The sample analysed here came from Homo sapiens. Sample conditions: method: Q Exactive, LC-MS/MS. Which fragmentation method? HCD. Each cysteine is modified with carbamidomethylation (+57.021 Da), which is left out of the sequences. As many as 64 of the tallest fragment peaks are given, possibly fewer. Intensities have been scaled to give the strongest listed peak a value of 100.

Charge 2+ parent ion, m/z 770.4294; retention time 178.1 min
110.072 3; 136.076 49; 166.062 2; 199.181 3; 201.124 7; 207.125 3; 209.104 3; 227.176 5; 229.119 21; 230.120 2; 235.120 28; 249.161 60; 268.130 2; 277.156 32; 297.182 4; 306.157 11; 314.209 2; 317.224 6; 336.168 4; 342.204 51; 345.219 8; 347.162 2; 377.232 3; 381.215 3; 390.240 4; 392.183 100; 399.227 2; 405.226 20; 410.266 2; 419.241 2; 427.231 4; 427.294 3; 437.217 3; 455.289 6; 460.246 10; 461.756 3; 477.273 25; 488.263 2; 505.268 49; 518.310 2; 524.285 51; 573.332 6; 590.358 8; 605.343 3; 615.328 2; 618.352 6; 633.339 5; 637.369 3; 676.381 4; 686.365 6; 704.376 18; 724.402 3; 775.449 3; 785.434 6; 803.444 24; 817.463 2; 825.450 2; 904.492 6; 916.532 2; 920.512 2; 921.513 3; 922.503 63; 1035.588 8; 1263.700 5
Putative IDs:
1) YIDLIPTSLPHAVT	weak
2) YIDLLPTSLPHAVT	weak
Leucine and isoleucine cannot be told apart here.
Precursor neutral mass: 1538.844 Da
Labelled peaks (top candidate): 110.072 = immonium H, 136.076 = immonium Y, 199.181 = internal LI-CO, 201.124 = y2-H2O, 207.125 = internal PH-CO, 209.104 = internal HA, 227.176 = internal LI, 229.119 = internal ID, 230.120 = internal ID 13C, 235.120 = internal PH, 249.161 = a2, 277.156 = b2, 306.157 = internal PHA, 342.204 = internal IDL, 392.183 = b3, 399.227 = internal IPTS, 405.226 = internal PHAV, 419.241 = internal LPHA, 427.231 = y4, 455.289 = internal IDLI, 461.756 = y9++, 477.273 = a4, 505.268 = b4, 524.285 = y5, 590.358 = a5, 618.352 = b5, 633.339 = internal PTSLPH, 637.369 = y6, 724.402 = y7, 825.450 = y8, 904.492 = y9-H2O, 922.503 = y9, 1035.588 = y10, 1263.700 = y12